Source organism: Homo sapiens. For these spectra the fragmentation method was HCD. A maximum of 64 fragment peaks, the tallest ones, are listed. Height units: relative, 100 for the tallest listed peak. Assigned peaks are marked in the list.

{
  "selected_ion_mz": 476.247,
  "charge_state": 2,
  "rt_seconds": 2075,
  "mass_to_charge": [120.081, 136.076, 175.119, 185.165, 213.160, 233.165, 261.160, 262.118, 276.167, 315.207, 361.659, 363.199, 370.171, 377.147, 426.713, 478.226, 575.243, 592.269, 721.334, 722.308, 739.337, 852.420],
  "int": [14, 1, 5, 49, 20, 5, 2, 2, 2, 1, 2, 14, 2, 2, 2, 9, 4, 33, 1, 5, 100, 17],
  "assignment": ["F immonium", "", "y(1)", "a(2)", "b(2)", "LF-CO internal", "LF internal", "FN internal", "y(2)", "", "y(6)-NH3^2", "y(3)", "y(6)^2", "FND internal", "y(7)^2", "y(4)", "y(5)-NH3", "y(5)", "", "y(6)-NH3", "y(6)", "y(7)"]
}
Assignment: VLFNDSTR, high
Monoisotopic mass: 950.4821 Da
Share of listed intensity explained: 99%
Backbone bonds with an ion: 7 of 7
Protein's organism: Homo sapiens
Residues the ladder does not order: none